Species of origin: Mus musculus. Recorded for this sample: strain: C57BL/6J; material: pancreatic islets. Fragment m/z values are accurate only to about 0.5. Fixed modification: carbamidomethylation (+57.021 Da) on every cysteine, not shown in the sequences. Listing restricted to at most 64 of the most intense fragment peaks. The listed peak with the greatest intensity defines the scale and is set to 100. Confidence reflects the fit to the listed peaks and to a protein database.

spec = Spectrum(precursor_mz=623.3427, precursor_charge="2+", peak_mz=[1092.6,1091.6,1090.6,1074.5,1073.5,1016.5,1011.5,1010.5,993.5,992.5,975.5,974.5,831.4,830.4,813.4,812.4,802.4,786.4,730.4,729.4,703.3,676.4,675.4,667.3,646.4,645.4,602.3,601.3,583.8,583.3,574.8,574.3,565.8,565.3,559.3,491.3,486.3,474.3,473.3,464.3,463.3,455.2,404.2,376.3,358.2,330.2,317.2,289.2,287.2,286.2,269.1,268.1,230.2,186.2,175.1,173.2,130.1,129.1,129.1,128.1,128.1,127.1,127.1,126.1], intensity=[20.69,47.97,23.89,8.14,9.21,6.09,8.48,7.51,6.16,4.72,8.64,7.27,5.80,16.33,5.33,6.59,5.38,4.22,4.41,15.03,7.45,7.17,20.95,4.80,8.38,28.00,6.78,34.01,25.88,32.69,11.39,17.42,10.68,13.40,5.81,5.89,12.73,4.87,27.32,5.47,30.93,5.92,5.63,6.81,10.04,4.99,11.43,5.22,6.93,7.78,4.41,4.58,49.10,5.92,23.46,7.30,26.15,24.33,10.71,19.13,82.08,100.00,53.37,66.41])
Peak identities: no assignments
Potential peptides: unknown
Observed mass: 1244.671 Da